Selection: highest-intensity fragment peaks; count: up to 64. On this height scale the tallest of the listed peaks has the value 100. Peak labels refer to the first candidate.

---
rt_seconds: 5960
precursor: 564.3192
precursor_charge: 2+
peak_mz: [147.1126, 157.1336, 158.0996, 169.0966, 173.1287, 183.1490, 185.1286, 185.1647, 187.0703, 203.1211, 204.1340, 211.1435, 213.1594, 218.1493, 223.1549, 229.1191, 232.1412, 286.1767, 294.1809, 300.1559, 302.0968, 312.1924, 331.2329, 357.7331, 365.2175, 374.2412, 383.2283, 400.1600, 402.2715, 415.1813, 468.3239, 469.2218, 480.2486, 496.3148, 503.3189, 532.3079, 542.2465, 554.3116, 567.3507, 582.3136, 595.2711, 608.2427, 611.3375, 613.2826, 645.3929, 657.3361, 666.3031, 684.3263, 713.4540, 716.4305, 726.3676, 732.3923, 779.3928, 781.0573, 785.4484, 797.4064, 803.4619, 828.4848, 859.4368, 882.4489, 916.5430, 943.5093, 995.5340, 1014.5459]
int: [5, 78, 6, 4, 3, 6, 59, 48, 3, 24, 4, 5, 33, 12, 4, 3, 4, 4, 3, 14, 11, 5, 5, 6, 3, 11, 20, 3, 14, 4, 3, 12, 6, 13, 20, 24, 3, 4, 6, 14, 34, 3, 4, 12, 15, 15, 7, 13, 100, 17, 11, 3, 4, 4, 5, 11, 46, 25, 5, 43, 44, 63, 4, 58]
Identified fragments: 147.1126 (y(1)) | 157.1336 (a(2)) | 183.1490 (int PL-CO) | 185.1286 (b(2)) | 187.0703 (int AD) | 211.1435 (int PL) | 218.1493 (y(2)) | 286.1767 (int LTA) | 294.1809 (int PLT-H2O) | 300.1559 (b(3)) | 302.0968 (int ADD) | 312.1924 (int PLT) | 331.2329 (y(3)) | 383.2283 (int PLTA) | 402.2715 (y(4)) | 415.1813 (b(4)) | 496.3148 (int PLTAI) | 503.3189 (y(5)) | 567.3507 (int PLTAIA) | 713.4540 (y(7)) | 726.3676 (b(7)) | 779.3928 (b(8)-H2O) | 797.4064 (b(8)) | 828.4848 (y(8)) | 943.5093 (y(9)) | 1014.5459 (y(10))
Ranking:
1) IADDPLTAIAK (99%)
Modified residues: none | Theoretical neutral mass: 1126.6234 Da | Error: +0.4 ppm | Taxon: Bdellovibrio bacteriovorus | Measured neutral mass: 1126.624 Da | Residues the ladder does not order: P5-L6
Probably mixed in: VIISALGTGIGK [z=2] - 204.1340 (y(2)) | 213.1594 (b(2)) | 374.2412 (y(4)) | 532.3079 (y(6)) | 645.3929 (y(7)) | 716.4305 (y(8)) | 803.4619 (y(9)) | 916.5430 (y(10))

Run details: Recorded for this sample: organism: Bdellovibrio bacteriovorus; material: cells; extract: whole cell extract; method: Q Exactive, HCD, 120 min gradient. The proteins were cleaved with trypsin. For these spectra the fragmentation method was HCD.